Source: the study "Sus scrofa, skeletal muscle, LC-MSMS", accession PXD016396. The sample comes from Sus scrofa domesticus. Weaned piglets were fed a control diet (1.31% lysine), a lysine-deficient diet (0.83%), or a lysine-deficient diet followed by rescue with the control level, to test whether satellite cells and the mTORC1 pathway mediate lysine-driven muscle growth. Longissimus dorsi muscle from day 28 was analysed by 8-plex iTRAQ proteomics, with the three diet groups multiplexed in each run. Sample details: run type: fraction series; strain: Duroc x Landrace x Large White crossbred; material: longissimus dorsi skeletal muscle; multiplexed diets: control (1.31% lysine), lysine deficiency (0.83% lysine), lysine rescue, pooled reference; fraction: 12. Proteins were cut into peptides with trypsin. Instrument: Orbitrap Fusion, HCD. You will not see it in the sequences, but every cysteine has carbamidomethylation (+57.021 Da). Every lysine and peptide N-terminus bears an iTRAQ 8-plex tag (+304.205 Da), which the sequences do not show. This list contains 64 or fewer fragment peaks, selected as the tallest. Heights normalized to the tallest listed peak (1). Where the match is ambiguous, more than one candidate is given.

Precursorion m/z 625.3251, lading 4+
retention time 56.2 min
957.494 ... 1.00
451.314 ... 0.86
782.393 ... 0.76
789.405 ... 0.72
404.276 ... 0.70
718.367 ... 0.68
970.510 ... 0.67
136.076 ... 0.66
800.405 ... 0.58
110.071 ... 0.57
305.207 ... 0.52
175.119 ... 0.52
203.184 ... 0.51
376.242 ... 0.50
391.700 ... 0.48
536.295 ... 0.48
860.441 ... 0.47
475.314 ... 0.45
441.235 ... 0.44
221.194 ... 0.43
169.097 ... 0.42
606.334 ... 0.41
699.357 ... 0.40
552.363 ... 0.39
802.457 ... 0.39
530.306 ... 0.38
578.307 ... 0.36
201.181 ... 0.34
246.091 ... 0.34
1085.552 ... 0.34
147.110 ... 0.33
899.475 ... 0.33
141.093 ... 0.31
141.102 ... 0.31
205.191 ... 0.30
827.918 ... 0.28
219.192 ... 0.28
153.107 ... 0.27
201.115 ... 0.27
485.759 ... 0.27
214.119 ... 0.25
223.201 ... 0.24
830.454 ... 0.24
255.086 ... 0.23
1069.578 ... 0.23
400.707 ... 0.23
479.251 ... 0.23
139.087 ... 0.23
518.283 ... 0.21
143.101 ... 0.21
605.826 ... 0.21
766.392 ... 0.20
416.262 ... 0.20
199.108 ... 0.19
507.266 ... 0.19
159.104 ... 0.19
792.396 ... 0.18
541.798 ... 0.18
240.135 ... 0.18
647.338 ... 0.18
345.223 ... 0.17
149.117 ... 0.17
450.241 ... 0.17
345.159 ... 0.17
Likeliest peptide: SGSYTVAVMNVGAPAAGMNAAVR
Match confidence: 0.99
Mass error: -0.4 ppm
Matched intensity: 40%
Bond coverage: 15 of 22
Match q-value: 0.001
Order not fixed by the main ion series: S1-S3, M9-V11, G12-A13, G17-M18, A21-V22
Interpreted peaks: 957.49 = y10 | 782.39 = b5-H2O | 789.41 = y8 | 718.37 = y7 | 970.51 = b7 | 136.08 = Imm-Y | 800.41 = b5 | 175.12 = y1 | 536.30 = b3 | 860.44 = y9 | 699.36 = b4 | 530.31 = y5 | 1085.55 = y12 | 899.48 = b6 | 1069.58 = b8 | 479.25 = y10++ | 518.28 = b3-H2O | 416.26 = y4 | 240.14 = int APA | 345.22 = y3 | 345.16 = int VMN